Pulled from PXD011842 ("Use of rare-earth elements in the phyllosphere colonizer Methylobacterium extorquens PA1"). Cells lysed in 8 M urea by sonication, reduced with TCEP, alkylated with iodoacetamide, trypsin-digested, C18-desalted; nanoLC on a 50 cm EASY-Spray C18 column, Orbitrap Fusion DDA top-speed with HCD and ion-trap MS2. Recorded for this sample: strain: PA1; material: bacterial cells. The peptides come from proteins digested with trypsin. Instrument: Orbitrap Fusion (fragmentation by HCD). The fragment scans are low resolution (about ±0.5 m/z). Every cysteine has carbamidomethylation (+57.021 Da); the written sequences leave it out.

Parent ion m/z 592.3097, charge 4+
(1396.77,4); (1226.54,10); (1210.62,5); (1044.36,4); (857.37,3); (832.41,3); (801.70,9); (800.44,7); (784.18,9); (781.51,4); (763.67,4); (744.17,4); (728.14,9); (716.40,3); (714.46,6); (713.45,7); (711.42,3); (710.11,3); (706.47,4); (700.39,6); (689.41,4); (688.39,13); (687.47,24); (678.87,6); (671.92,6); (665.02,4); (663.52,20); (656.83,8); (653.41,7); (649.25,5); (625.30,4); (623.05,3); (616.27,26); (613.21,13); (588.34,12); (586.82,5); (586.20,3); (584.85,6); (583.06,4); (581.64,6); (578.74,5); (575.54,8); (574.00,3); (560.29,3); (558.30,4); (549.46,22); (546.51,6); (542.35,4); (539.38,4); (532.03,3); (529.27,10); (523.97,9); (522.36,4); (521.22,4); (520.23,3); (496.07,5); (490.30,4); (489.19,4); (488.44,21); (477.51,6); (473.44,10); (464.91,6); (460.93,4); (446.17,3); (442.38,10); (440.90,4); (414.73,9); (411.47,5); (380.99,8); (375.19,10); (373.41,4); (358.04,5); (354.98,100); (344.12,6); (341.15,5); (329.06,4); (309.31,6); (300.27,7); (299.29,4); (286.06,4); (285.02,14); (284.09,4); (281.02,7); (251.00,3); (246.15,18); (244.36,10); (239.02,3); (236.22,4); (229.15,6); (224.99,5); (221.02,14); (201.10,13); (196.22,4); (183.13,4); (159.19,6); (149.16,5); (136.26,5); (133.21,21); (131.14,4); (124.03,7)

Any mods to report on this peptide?
No.

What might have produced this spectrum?
1. VEGPWDIHYIDQLLAQLEAR (near certain, 99%)

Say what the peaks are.
159.19 imm W
201.10 a2
246.15 y2
375.19 y3
488.44 y4
523.97 y13³⁺
549.46 b9²⁺
616.27 y5
663.52 b11²⁺
687.47 y6
688.39 y6 isotope
784.18 b13²⁺
800.44 y7
1210.62 b10